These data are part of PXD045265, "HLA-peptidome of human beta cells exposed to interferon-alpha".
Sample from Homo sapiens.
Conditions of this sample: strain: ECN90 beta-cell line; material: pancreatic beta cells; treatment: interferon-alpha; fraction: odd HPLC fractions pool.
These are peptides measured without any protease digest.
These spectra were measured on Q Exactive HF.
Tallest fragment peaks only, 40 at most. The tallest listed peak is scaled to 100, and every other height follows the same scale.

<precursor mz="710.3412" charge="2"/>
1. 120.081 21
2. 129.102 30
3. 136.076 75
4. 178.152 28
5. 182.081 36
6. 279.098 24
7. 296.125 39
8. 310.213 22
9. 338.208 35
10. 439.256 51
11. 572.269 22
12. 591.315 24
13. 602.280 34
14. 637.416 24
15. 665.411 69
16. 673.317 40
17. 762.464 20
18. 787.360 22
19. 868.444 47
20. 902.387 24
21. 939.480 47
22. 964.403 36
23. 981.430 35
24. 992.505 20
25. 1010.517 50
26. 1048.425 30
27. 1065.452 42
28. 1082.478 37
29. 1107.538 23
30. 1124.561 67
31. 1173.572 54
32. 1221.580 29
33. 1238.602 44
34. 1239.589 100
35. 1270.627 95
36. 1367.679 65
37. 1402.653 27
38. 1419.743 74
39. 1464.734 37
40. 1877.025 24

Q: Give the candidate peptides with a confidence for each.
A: {"[Gln->pyro-Glu]-QLITGKEDAANNY": "confident"}

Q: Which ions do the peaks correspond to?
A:
  136.076 Imm-Y
  182.081 y1
  279.098 y2-NH3
  296.125 y2
  310.213 a3
  338.208 b3
  439.256 b4
  868.444 b8
  939.480 b9
  964.403 y9-NH3
  981.430 y9
  992.505 b10-H2O
  1010.517 b10
  1065.452 y10-NH3
  1082.478 y10
  1107.538 b11-NH3
  1124.561 b11
  1221.580 b12-NH3
  1238.602 b12

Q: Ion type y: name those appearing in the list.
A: y1, y2, y9 and y10.

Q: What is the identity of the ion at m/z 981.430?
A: Assignment for m/z 981.430: y9, i.e. the last 9 residues (GKEDAANNY), charge 1+.

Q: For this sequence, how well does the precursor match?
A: Compared with the calculated m/z (710.3412), the error amounts to +0.1 ppm.